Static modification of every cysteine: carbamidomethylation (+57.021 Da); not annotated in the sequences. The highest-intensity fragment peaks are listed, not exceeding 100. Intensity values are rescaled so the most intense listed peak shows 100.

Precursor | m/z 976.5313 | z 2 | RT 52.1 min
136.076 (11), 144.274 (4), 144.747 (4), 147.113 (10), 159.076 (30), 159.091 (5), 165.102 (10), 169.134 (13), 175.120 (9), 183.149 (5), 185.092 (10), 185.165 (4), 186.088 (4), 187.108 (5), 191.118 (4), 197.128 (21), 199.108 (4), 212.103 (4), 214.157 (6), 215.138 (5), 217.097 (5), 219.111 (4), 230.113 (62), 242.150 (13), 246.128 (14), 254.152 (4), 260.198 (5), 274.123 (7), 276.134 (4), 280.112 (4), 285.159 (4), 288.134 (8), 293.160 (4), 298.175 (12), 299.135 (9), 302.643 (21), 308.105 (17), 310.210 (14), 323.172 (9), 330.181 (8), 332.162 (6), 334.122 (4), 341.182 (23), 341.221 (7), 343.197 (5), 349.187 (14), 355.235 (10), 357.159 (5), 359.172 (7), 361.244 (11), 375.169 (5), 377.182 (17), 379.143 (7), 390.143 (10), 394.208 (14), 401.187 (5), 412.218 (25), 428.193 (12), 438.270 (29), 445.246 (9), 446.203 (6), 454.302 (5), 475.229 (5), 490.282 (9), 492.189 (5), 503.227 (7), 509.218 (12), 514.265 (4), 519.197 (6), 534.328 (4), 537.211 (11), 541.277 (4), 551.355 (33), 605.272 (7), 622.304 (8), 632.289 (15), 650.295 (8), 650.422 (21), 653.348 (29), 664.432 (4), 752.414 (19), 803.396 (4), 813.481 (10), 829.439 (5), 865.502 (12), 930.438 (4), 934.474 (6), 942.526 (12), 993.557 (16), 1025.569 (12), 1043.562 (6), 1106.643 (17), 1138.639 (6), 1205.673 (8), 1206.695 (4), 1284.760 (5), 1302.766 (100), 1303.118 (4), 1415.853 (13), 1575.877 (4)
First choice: TGAFCLPVIQIVYETLK
Reliability: 0.99
Modified residues: only the fixed ones | Elemental formula: C91H146N20O25S | Calculated mass: 1951.0489 Da | Precursor error: -0.4 ppm | Taxon: Echinococcus multilocularis | Observed mass: 1951.048 Da
Identified fragments: y11 1302.766, b3 230.113, internal PVIQI 551.355, b2 159.076, y5 653.348, internal PVIQ 438.270, internal PVIQIV 650.422, y6 752.414, y9 1106.643, b4 377.182, y8 993.557, b6-H2O 632.289, internal LPV 310.210, a4 349.187, y12 1415.853, a5 509.218, y7 865.502, immonium Y 136.076, y3 361.244, b5 537.211, y1 147.113, internal IQI 355.235, y4 490.282, b6 650.295, a6 622.304, internal AFC 379.143, internal VIQ 341.221, b4-H2O 359.172, b5-H2O 519.197, internal VIQI 454.302, y11-H2O 1284.760, y2 260.198, b3-H2O 212.103, y13 1575.877, internal GAF 276.134

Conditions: The sample was obtained from Echinococcus multilocularis. Recorded for this sample: material: metacestode vesicle tissue; method: nanoLC C18, Q Exactive, data-dependent label-free. The digest was prepared with trypsin. Fragmentation type: HCD.